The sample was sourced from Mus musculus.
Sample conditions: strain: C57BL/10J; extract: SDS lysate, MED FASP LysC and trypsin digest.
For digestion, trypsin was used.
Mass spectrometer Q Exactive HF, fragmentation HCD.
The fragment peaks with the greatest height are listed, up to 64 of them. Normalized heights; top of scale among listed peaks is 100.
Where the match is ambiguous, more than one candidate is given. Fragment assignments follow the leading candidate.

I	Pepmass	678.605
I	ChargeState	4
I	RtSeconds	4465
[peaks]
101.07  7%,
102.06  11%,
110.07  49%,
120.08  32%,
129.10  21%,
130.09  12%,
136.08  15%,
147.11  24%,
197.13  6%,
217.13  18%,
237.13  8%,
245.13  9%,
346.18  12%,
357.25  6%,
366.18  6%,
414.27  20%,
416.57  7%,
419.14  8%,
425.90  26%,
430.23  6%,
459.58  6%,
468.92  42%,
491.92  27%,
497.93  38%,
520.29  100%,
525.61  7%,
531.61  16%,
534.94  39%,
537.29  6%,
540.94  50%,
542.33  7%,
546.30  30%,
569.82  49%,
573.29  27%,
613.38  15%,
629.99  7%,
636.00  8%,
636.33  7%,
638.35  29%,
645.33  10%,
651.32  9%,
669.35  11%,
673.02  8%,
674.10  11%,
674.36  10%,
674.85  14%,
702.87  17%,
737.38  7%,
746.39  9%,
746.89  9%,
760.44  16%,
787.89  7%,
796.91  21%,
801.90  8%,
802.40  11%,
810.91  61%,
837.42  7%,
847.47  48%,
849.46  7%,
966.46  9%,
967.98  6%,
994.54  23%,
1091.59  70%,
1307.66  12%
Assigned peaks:
147.11  y1 +K
357.25  y3 +PL
414.27  y4 +G
542.33  y5 +Q
760.44  y7 +FA
847.47  y8 +S
994.54  y9 +F
1091.59  y10 +P
546.30  y10^2
1307.66  y12 +SE
520.29  b10^2
569.82  b11^2 +V
638.35  b12^2 +H
425.90  b12^3
702.87  b13^2 +E
468.92  b13^3
746.39  b14^2 +S
497.93  b14^3
810.91  b15^2 +E
540.94  b15^3
573.29  b16^3 +P
651.32  b18^3 +FS
129.10  y1-H2O
130.09  y1-NH3
537.29  y10-H2O^2
645.33  y12-H2O^2
737.38  b14-H2O^2
801.90  b15-H2O^2
802.40  b15-NH3^2
967.98  b18-NH3^2
102.06  a1
674.10  precursor-H2O^4
217.13  internal PF-CO
237.13  internal VH
245.13  internal PF
366.18  internal VHE
101.07  imm(Q)
110.07  imm(H)
120.08  imm(F)
746.89  b14^2 iso1
Hits:
1) EGRIRGAALDVHESEPFSFAQGPLK - 99%
Modifications: none | Formula: C120H187N35O37 | Intensity explained: 77% | Species: Mus musculus | Observed mass: 2710.391 Da | Stretches of unproven order: E1-D10, F19-A20, P23-L24